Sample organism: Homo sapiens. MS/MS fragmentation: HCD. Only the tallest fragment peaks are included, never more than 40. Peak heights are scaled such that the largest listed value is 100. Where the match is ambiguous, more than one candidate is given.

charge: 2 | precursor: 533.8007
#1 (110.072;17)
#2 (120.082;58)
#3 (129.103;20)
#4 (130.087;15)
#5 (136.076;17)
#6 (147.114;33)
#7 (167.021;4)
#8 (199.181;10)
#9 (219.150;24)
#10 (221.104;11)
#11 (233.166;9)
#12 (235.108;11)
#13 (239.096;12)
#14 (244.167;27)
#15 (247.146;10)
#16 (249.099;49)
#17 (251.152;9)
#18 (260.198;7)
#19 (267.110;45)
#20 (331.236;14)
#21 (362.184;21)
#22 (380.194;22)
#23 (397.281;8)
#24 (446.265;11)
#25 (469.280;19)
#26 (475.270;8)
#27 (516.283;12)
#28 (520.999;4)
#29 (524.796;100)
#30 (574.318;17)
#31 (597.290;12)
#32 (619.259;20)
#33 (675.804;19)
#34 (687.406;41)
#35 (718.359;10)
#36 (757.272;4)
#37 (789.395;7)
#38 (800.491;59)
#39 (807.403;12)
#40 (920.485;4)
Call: EHLLQDAIK
P(correct): 99%
PTMs: none | Elemental formula: C47H79N13O15 | Calculated monoisotopic mass: 1065.5819 Da | Precursor error: +4.7 ppm | Share of listed intensity explained: 68%
Fragment matches: precursor-H2O^2 524.796, y7 800.491, b2-H2O 249.099, b2 267.110, y6 687.406, y1 147.114, b3 380.194, b3-H2O 362.184, y1-H2O 129.103, y8^2 469.280, y5 574.318, imm H 110.072, y1-NH3 130.087, y3 331.236, b7 807.403, y4 446.265, b6-H2O 718.359, b4^2 247.146, internal HL 251.152, b4-H2O 475.270, y2 260.198, b7-H2O 789.395, b8 920.485